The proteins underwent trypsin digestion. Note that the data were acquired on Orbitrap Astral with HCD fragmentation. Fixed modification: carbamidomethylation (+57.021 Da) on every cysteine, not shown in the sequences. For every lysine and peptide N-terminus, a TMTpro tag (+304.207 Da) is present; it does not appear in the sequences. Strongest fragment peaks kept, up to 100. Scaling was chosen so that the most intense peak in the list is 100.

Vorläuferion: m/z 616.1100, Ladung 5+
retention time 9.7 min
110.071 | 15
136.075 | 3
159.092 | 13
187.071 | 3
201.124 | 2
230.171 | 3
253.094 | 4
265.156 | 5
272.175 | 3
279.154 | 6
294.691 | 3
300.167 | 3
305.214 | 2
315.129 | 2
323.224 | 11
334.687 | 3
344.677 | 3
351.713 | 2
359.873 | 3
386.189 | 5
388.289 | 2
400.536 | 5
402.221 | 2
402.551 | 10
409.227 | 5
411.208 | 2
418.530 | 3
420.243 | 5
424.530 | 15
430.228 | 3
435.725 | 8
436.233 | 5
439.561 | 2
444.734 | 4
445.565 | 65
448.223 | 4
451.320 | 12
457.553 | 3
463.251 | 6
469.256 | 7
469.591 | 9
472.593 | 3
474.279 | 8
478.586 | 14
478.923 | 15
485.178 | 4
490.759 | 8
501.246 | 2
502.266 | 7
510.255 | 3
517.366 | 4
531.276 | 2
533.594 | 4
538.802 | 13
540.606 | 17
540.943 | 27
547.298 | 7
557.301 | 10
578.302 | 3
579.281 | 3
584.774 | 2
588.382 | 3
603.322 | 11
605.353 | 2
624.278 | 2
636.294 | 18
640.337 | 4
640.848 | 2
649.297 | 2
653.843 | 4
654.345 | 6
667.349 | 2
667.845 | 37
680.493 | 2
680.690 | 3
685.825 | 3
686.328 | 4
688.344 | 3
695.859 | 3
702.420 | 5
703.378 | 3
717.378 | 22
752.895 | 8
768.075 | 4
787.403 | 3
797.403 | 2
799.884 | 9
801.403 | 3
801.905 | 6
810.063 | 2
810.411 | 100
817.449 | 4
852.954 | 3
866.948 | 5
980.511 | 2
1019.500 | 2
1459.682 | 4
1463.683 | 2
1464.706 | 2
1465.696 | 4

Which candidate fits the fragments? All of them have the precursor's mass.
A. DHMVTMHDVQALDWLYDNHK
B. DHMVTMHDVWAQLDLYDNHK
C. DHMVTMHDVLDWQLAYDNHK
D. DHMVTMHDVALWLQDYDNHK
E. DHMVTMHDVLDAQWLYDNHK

Pick E, DHMVTMHDVLDAQWLYDNHK.

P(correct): 99%
Peak assignments: 110.071 = imm H, 136.075 = imm Y, 159.092 = imm W, 279.154 = b2 2+, 294.691 = y2 2+, 305.214 = tag ion, 315.129 = internal DAQ, 344.677 = b3 2+, 351.713 = y3 2+, 386.189 = b7 3+, 409.227 = y4 2+, 420.243 = b1, 424.530 = b8 3+, 435.725 = b5-H2O 2+, 444.734 = b5 2+, 451.320 = y1, 457.553 = b9 3+, 485.178 = internal TMHD, 490.759 = y5 2+, 501.246 = b6-H2O 2+, 510.255 = b6 2+, 533.594 = b11 3+, 547.298 = y6 2+, 557.301 = b2, 588.382 = y2, 636.294 = b8 2+, 640.337 = y7 2+, 685.825 = b9 2+, 686.328 = b9 2+ 13C, 688.344 = b3, 695.859 = y8-NH3 2+, 702.420 = y3, 787.403 = b4, 797.403 = y10 2+, 799.884 = b11 2+, 817.449 = y4, 980.511 = y5, 1019.500 = b6, 1465.696 = b10-H2O